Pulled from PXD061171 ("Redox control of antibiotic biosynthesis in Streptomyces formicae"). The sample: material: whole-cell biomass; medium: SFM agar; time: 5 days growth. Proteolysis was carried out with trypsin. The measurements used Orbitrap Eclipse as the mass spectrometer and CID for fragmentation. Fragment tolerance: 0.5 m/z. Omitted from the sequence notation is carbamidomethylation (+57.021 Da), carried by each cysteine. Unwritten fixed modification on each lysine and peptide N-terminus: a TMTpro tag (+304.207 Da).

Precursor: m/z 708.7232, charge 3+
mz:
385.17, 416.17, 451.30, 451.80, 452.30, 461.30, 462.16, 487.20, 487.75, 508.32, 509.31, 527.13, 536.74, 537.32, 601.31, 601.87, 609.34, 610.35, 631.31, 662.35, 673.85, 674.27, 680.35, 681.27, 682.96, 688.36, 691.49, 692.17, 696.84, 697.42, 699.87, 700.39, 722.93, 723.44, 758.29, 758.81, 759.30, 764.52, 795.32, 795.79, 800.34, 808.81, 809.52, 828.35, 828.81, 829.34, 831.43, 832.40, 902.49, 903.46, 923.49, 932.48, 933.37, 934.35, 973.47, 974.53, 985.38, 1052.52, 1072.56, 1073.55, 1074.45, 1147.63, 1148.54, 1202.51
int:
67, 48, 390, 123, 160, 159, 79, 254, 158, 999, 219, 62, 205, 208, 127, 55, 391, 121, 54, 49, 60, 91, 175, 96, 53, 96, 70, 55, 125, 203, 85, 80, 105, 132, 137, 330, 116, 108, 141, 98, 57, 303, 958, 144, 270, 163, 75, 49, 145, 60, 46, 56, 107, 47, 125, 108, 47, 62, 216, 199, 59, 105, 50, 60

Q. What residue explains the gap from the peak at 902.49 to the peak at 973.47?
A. Observed difference: 70.98. Matching residue: alanine (A). Residue mass: 71.04.

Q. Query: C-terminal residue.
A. Lysine, i.e. K.

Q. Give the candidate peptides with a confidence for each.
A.
* GVPCIAAVEQDATGK (very strong, 99%)

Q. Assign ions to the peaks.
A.
451.30	y1
461.30	b2
487.20	b7^2
508.32	y2
509.31	y2 13C
536.74	b8^2
601.31	b9^2
609.34	y3
610.35	y3 13C
662.35	y4-H2O
680.35	y4
681.27	y4 13C
700.39	b4-H2O
722.93	b11^2
758.81	b12^2
795.32	y5
808.81	b13^2
828.35	b14-H2O^2
831.43	b5
902.49	b6
903.46	b6 13C
923.49	y6
973.47	b7
1052.52	y7
1072.56	b8

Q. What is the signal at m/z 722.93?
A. m/z: 722.93 | Ion: b11^2 | Description: the first 11 residues (GVPCIAAVEQD), charge 2+

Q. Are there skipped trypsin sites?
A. No missed sites.

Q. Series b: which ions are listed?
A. b2, b5, b6, b7, b8, b9, b11, b12 and b13.